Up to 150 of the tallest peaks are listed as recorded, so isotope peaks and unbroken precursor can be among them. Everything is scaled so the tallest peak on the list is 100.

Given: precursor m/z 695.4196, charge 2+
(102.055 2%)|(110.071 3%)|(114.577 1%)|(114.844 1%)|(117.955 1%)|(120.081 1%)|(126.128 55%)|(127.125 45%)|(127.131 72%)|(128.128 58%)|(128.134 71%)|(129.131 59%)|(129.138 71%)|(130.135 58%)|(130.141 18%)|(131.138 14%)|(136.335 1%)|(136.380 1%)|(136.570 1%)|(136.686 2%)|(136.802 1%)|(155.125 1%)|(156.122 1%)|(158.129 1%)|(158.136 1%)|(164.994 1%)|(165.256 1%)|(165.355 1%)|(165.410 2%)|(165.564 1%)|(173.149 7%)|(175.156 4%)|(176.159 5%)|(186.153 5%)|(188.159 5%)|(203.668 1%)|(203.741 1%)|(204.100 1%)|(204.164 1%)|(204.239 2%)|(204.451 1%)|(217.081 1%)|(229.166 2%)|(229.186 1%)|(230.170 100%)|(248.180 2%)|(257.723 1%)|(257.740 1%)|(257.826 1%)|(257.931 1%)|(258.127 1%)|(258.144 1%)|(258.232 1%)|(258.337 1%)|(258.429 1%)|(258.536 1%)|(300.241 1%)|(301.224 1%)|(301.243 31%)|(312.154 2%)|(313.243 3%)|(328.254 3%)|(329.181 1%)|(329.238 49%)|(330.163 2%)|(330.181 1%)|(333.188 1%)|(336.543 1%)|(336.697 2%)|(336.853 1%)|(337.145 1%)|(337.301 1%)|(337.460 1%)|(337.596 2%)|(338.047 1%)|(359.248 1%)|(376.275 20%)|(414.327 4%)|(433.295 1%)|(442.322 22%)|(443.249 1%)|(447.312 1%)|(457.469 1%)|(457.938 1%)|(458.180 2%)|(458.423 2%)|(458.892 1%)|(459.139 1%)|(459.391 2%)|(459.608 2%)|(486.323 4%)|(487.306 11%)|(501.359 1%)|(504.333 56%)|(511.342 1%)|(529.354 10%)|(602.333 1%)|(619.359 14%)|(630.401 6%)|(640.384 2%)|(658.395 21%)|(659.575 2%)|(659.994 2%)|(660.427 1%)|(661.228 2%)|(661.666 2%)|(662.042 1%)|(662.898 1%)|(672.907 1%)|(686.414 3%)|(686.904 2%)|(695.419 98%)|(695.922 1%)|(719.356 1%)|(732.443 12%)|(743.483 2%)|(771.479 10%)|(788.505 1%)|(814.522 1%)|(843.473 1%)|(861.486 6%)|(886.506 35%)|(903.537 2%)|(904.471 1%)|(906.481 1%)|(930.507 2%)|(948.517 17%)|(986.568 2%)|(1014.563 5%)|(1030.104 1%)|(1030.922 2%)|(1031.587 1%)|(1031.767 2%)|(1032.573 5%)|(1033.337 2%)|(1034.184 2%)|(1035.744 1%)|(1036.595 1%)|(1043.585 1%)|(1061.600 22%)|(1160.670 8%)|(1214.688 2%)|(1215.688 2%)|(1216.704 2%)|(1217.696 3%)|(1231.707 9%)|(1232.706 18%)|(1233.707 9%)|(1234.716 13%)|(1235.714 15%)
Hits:
#1 [+229.1629]-VLSELDQK[+229.1629] [0.99]
Modifications: a TMT 6/10/11-plex tag on the N-terminus and a TMT 6/10/11-plex tag on K8
Calculated monoisotopic mass: 1388.8281 Da
Intensity explained: 84%
Bonds covered: 7 of 7
Source protein: Tyrosine-protein phosphatase non-receptor type 23 (Ptpn23, Q6PB44)
Neutral mass: 1388.825 Da
Residues the ladder does not order: none
Peak annotations: 376.275 = y1 | 504.333 = y2 | 619.359 = y3 | 732.443 = y4 | 861.486 = y5 | 948.517 = y6 | 1061.600 = y7 | 329.238 = b1 | 442.322 = b2 | 529.354 = b3 | 658.395 = b4 | 771.479 = b5 | 886.506 = b6 | 1014.563 = b7 | 359.248 = y1-NH3 | 486.323 = y2-H2O | 487.306 = y2-NH3 | 602.333 = y3-NH3 | 843.473 = y5-H2O | 930.507 = y6-H2O | 1043.585 = y7-H2O | 511.342 = b3-H2O | 640.384 = b4-H2O | 301.243 = a1 | 414.327 = a2 | 501.359 = a3 | 630.401 = a4 | 743.483 = a5 | 986.568 = a7 | 686.414 = precursor-H2O 2+ | 686.904 = precursor-NH3 2+ | 695.419 = precursor 2+ | 217.081 = internal-SE | 312.154 = internal-LSE-H2O | 330.163 = internal-LSE | 443.249 = internal-LSEL | 102.055 = immonium E | 230.170 = whole tag | 126.128 = tag reporter | 127.125 = tag reporter | 127.131 = tag reporter | 128.128 = tag reporter | 128.134 = tag reporter | 129.131 = tag reporter | 129.138 = tag reporter | 130.135 = tag reporter | 130.141 = tag reporter | 131.138 = tag reporter | 695.922 = precursor 2+ M+1

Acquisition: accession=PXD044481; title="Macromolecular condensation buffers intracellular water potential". The sample comes from Mus musculus. Primary mouse lung fibroblasts were adapted for two weeks to different temperatures and medium osmolarities to study proteome and phosphoproteome adaptation to changes in water potential. Ten samples (five conditions in duplicate) were TMT-labelled, pooled and fractionated. enzyme=trypsin. Instrument: Q Exactive (fragmentation by HCD).